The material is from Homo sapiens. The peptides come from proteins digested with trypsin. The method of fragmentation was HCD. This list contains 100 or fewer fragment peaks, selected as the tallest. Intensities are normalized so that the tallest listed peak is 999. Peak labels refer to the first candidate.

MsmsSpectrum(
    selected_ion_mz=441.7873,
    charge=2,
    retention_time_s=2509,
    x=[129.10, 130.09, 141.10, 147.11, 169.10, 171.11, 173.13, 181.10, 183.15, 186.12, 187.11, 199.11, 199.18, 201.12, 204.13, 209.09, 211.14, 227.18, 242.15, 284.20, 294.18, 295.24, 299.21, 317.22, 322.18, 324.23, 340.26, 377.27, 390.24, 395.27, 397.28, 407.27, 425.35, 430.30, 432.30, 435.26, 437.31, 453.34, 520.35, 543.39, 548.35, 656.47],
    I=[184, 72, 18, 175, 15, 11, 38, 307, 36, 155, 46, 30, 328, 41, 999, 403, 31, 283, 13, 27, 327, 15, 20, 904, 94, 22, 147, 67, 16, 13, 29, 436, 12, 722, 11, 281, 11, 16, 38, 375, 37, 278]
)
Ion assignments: y1 147.11, y2 204.13, y3 317.22, y4 430.30, y5 543.39, y6 656.47, y7^2 377.27, y1-18 129.10, y1-17 130.09, y2-18 186.12, y2-17 187.11, y3-18 299.21, b2-18 209.09, b3-18 322.18, b4-18 435.26, b5-18 548.35, a2 199.11, internal IG 171.11, internal PL-28 183.15, internal LL-28 199.18, internal PL 211.14, internal LL 227.18, internal IIG 284.20, internal PLL 324.23, internal LLI 340.26, internal LIIG 397.28, internal PLLI 437.31, internal LLII 453.34
Shortlist:
1. Q[Deamidated]PLLIIGK (confidence 99%)
Calculated monoisotopic mass: 881.5586 Da | Explained intensity: 82% | Bond coverage: 7 of 7 | Source protein: 2-hydroxyacyl-CoA lyase 1 (HACL1, Q9UJ83) | Organism: Homo sapiens